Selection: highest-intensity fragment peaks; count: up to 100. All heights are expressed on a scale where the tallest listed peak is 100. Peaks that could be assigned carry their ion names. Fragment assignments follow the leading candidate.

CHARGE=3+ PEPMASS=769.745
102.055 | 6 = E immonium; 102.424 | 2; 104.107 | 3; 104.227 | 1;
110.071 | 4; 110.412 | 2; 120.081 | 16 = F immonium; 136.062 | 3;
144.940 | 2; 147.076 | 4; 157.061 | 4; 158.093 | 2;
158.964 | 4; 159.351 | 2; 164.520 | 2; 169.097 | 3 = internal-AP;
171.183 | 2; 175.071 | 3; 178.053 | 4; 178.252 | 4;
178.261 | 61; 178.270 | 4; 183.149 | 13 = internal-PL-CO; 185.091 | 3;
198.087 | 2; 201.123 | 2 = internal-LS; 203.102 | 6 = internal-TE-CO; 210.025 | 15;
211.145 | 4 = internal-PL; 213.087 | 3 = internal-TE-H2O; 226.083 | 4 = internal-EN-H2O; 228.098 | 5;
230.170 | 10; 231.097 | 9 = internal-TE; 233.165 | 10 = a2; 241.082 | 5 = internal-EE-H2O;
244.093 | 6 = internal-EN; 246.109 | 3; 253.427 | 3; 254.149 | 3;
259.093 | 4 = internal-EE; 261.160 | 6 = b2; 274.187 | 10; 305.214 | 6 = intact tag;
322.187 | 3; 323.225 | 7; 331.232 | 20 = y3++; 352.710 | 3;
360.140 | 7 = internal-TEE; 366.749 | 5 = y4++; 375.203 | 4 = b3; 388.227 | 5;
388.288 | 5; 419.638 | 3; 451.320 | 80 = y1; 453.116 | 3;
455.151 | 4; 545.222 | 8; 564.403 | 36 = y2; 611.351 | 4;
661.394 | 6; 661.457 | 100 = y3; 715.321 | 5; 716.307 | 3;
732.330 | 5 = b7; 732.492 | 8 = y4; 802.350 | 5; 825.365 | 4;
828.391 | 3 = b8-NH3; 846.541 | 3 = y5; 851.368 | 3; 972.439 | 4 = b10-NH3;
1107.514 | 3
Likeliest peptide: IFNNGADLSGITEENAPLK[+304.2071] (probable, 90%)
Modifications: a TMTpro tag on K19; Formula: C95[13C]7H164N24[15N]2O34; Calculated mass: 2306.2079 Da; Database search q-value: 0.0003; Stretches of unproven order: I1-F2, N4-D7, L8-E14

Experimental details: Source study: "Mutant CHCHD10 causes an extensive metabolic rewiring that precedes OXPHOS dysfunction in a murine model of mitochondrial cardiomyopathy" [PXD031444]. The biological source of the sample is Mus musculus. Proteolysis: trypsin. These are HCD spectra acquired on Orbitrap Fusion Lumos.